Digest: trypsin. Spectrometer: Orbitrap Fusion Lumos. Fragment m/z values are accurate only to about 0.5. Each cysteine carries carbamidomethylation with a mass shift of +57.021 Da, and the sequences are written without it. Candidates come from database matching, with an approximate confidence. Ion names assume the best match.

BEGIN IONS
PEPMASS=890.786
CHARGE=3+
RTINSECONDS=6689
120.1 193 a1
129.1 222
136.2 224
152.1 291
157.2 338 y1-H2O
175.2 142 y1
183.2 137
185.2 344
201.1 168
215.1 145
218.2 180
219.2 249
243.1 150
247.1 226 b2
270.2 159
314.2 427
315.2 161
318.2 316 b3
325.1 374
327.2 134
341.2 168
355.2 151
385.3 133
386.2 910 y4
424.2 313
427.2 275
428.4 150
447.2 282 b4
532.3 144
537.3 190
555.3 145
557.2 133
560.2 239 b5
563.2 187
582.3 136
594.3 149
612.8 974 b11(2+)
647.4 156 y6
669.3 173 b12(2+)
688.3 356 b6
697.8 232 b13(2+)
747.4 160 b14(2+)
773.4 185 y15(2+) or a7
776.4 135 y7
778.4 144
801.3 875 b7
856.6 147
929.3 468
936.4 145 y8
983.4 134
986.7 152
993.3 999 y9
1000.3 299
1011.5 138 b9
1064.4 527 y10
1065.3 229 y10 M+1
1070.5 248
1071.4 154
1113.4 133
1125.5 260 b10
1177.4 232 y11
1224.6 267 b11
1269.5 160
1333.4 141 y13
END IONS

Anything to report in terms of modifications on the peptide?
Affirmative: oxidation on M1 and oxidation on M21.

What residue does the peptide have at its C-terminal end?
Arginine, R.

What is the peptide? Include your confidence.
1) M(+15.99)VAELQLPINVIGVLAGCENM(+15.99)PGGR, 0.99

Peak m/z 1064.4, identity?
The signal at m/z 1064.4 corresponds to y10, namely the last 10 residues (AGCENMPGGR), charge 1+.